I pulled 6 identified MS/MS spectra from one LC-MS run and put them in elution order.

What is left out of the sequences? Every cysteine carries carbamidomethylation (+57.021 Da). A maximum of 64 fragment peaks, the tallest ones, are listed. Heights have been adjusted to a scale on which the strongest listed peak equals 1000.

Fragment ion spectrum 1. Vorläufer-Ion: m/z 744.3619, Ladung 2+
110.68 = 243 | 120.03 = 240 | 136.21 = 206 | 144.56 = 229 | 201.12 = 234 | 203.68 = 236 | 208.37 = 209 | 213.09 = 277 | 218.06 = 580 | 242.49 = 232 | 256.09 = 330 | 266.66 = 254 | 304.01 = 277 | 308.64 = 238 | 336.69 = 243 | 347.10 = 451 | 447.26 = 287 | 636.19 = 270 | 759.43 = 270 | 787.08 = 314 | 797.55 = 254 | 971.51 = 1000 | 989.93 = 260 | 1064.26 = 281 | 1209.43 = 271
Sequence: GCEVAPDVNVTAQK
Reliability: 90%
Could also be: none close
Assignments: {"y9": 971.51, "b2": 218.06, "b3": 347.10, "y4": 447.26, "y7": 759.43}

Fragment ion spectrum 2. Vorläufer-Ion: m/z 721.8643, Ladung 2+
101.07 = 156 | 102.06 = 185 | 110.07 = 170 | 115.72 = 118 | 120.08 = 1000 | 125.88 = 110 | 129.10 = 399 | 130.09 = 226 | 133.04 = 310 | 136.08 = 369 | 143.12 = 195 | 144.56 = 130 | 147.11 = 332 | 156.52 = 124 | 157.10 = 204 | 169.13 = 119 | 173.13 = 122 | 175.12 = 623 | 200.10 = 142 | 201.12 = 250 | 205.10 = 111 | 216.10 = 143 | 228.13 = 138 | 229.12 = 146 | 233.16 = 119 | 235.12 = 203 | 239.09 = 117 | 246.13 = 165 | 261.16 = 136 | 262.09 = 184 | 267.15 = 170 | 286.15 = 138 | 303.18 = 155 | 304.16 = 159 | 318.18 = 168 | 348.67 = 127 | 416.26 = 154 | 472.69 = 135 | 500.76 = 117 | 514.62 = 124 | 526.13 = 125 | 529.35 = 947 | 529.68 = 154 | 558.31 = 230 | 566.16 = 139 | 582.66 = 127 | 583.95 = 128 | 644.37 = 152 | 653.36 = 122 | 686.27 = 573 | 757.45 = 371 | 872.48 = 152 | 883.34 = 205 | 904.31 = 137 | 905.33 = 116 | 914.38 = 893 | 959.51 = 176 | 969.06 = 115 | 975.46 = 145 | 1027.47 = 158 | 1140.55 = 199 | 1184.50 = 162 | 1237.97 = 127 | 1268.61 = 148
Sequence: [Gln->pyro-Glu]-QTDRSDIDILQR
Reliability: 99%
Could also be: none close
Assignments: {"y4": 529.35, "b8": 914.38, "y1": 175.12, "b6": 686.27, "y6": 757.45, "y9++": 558.31, "b10": 1140.55, "y8": 959.51, "b9": 1027.47, "Imm-Q": 101.07, "y2": 303.18, "y3": 416.26, "y7": 872.48, "y5": 644.37, "b11": 1268.61, "y2-NH3": 286.15}

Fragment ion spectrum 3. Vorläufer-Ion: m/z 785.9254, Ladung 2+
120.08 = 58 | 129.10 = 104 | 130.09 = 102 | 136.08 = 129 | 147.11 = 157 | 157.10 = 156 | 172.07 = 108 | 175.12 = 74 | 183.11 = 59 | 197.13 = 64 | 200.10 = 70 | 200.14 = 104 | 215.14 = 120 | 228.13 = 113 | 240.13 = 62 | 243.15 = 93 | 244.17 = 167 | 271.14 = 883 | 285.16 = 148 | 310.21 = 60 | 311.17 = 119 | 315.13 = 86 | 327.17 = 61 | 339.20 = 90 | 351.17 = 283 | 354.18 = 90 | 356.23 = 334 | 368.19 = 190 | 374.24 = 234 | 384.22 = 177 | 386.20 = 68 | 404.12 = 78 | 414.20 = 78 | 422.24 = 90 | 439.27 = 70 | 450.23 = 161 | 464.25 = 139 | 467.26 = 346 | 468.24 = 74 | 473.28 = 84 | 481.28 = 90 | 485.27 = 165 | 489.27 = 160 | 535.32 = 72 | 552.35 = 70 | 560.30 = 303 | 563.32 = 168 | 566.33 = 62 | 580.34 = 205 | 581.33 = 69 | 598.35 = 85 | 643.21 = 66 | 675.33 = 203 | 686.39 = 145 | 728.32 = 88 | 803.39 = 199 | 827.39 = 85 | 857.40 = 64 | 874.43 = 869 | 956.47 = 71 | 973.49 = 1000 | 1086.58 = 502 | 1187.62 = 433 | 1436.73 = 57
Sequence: VGNLTIVAQDADNLK
Reliability: 99%
Could also be: none close
Assignments: {"y9": 973.49, "b3": 271.14, "y8": 874.43, "y10": 1086.58, "y11": 1187.62, "b5-H2O": 467.26, "y3-H2O": 356.23, "y5": 560.30, "y3": 374.24, "b6-H2O": 580.34, "y6": 675.33, "y7": 803.39, "b4": 384.22, "b5": 485.27, "y4": 489.27, "y1": 147.11, "b2": 157.10, "int. GNL": 285.16, "int. LT": 215.14, "int. NL": 228.13, "int. GN": 172.07, "int. NL-CO": 200.14, "a2": 129.10, "y1-NH3": 130.09, "a3": 243.15, "int. AQD": 315.13, "b6": 598.35, "int. VAQD": 414.20, "b5-NH3": 468.24, "y9-NH3": 956.47, "int. AQ": 200.10, "b6-NH3": 581.33, "int. GNLT": 386.20, "y8-NH3": 857.40, "int. LT-H2O": 197.13}

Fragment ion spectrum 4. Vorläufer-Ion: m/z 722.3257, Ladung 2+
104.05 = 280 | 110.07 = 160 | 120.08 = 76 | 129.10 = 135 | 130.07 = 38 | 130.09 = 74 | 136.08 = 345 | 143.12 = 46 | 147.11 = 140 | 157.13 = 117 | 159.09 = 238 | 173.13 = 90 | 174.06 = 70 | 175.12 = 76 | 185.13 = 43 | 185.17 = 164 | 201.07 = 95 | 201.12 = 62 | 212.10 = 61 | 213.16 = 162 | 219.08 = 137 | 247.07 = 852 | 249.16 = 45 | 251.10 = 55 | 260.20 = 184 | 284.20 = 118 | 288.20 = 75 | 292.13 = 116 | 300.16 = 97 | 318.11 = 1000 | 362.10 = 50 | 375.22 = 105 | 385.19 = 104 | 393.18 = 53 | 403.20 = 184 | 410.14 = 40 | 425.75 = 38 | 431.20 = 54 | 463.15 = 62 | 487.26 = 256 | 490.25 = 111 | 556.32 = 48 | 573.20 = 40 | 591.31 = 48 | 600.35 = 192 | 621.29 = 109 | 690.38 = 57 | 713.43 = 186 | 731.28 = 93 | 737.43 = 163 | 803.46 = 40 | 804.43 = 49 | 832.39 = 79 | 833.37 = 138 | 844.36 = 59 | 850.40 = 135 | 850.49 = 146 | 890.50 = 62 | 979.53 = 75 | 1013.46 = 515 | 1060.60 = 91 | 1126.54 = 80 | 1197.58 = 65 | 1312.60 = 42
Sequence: MDAIYQTMDDLK
Reliability: 99%
Could also be: none close
Assignments: {"b3": 318.11, "b2": 247.07, "y8": 1013.46, "Imm-Y": 136.08, "Imm-M": 104.05, "y2": 260.20, "a4": 403.20, "y1": 147.11, "y7-NH3": 833.37, "a2": 219.08, "y7": 850.40, "y1-H2O": 129.10, "int. AI-CO": 157.13, "int. YQ": 292.13, "y4": 490.25, "y5": 621.29, "y3": 375.22, "int. DAI": 300.16, "y9": 1126.54, "y7-H2O": 832.39, "y1-NH3": 130.09, "y10": 1197.58, "int. TMDD": 463.15, "b4": 431.20, "int. YQT": 393.18, "int. MDD": 362.10, "int. AI": 185.13, "y11": 1312.60}

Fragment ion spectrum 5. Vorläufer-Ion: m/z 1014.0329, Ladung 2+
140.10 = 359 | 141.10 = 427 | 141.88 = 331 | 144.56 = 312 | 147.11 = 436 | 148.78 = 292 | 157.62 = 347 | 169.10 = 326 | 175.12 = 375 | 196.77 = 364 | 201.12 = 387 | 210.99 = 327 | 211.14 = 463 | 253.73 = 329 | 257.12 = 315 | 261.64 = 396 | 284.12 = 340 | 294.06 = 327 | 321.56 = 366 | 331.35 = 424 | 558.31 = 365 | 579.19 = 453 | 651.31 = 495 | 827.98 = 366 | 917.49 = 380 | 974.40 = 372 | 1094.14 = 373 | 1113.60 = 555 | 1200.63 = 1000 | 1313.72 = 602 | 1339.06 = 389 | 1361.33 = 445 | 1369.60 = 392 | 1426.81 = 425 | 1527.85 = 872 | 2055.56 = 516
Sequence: SGPEETLLSHLLVFEAER
Reliability: 90%
Could also be: none close
Assignments: {"y10": 1200.63, "y13": 1527.85, "y11": 1313.72, "y9": 1113.60, "y5": 651.31, "y12": 1426.81, "y1": 175.12, "int. GPE": 284.12}

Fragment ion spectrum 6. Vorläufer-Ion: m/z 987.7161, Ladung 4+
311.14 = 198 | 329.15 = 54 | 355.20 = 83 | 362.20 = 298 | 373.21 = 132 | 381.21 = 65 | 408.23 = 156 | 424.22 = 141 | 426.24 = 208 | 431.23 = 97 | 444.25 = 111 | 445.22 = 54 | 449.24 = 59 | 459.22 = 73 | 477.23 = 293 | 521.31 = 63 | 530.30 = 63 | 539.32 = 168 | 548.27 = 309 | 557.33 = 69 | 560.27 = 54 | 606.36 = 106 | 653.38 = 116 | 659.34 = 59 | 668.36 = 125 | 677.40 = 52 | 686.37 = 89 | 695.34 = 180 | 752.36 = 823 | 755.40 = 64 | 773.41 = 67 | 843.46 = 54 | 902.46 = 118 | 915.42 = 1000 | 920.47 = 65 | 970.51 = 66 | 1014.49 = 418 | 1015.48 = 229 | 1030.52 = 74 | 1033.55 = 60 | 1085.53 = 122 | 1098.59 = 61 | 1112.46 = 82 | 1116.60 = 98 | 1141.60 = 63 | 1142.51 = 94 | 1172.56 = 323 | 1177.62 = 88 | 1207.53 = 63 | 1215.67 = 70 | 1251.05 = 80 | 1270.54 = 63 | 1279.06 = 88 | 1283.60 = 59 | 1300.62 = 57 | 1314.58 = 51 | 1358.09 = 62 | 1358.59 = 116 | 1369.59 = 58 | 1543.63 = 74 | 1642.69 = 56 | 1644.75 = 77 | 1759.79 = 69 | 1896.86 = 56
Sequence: GTLTALESFLTVSAGSEGGCIHDGTWQSAVYGFADSQK
Reliability: 99%
Could also be: none close
Assignments: {"y8": 915.42, "y7": 752.36, "y9": 1014.49, "y11": 1172.56, "y5": 548.27, "y3": 362.20, "y4": 477.23, "b5-H2O": 426.24, "y6": 695.34, "b6-H2O": 539.32, "b4": 373.21, "b7-H2O": 668.36, "y10": 1085.53, "b9-H2O": 902.46, "y26++ iso1": 1358.59, "b5": 444.25, "b11-H2O": 1116.60, "y21++": 1142.51, "b7": 686.37, "y24++": 1279.06, "b4-H2O": 355.20, "y4-H2O": 459.22, "b12-H2O": 1215.67, "y16": 1759.79, "b6": 557.33, "b8": 773.41, "b9": 920.47, "b8-H2O": 755.40, "y24-NH3++": 1270.54, "y26++": 1358.09, "b10": 1033.55, "int. SFLT": 449.24, "y12-NH3": 1283.60, "y12": 1300.62, "y17": 1896.86, "y25++": 1314.58}

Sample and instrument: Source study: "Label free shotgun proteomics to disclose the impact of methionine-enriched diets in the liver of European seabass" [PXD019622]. The sample was prepared from Dicentrarchus labrax. The digesting enzyme was trypsin. Acquired on Q Exactive.